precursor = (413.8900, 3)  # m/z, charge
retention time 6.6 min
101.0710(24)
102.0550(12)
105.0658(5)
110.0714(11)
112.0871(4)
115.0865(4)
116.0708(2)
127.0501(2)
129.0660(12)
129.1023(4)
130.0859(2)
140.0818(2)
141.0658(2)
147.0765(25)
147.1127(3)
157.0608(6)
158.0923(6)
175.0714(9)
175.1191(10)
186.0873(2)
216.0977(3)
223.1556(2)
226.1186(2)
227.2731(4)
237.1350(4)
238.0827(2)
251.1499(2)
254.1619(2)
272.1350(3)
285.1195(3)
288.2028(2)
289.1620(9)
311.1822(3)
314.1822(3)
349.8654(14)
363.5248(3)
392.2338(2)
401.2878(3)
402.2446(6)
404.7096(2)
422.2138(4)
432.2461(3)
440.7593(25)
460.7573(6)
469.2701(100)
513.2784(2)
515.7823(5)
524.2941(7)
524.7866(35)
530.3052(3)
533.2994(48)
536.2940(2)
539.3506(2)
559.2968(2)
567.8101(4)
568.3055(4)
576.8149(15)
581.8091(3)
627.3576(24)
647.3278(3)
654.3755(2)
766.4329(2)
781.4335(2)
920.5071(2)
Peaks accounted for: 101.0710: Q immonium | 112.0871: R-NH3 immonium | 147.0765: a2+ | 157.0608: b2-H2O+ | 158.0923: y1-NH3+ | 175.0714: b2+ | 175.1191: y1+ | 186.0873: int QG | 216.0977: int SQ | 226.1186: int PQ | 254.1619: int PR | 272.1350: y3-NH3+ | 285.1195: b3-H2O+ | 289.1620: y3+ | 311.1822: int GPR | 314.1822: y6++ | 392.2338: y7++ | 402.2446: y4+ | 432.2461: y8-NH3++ | 440.7593: y8++ | 460.7573: y9-NH3++ | 469.2701: y9++ | 513.2784: y5-NH3+ | 524.7866: y10-NH3++ | 530.3052: y5+ | 533.2994: y10++ | 567.8101: y11-H2O++ | 568.3055: y11-NH3++ | 576.8149: y11++ | 627.3576: y6+ | 766.4329: y7-NH3+ | 920.5071: y9-NH3+
Matches:
1) SSQGPRPQLGGR [confident]
Theoretical neutral mass: 1238.6480 Da
Cleavages seen: 10 of 11
Precursor neutral mass: 1238.648 Da
Specificity: one end was not made by the enzyme
Stretches of unproven order: none

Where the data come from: The proteins underwent trypsin digestion. Dissociation method: HCD.